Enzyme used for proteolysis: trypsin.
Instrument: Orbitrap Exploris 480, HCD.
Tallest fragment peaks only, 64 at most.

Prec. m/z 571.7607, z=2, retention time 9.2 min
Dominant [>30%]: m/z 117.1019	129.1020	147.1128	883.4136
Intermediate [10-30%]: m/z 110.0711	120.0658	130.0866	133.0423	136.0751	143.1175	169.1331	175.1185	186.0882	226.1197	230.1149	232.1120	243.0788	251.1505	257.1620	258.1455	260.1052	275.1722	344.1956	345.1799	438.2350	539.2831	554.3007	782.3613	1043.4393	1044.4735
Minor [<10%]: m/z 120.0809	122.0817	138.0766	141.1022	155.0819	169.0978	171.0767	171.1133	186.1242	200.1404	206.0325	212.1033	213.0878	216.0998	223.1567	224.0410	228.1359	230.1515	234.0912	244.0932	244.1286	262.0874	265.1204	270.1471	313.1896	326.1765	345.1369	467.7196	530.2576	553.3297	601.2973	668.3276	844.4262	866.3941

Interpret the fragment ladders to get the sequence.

The neutral mass is 1141.507 Da for the 2+ precursor at m/z 571.7607.

y series, C-terminal end first, starting from the mass of water plus a proton (19.018):
y1 147.1128: +128.0950 = K
y2 275.1722: +128.0594 = Q
y3 438.2350: +163.0628 = Y
y4 539.2831: +101.0481 = T
y5 668.3276: +129.0445 = E
y6 782.3613: +114.0337 = N
y7 883.4136: +101.0523 = T
y8 1043.4393: +160.0257 = C(+57.02)
End of the y ladder to MH+: 99.07 = V

The spectrum is assigned to VC[Carbamidomethyl]TNETYQK, calculated mass 1141.507 Da.

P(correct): 99%
Peaks accounted for: 129.10 y1-H2O, 130.09 y1-NH3, 133.04 C(cam) immonium, 136.08 Y immonium, 147.11 y1, 232.11 a2, 257.16 y2-H2O, 258.15 y2-NH3, 260.11 b2, 270.15 y4^2+, 275.17 y2, 438.24 y3, 539.28 y4, 668.33 y5, 782.36 y6, 866.39 y7-NH3, 883.41 y7, 1043.44 y8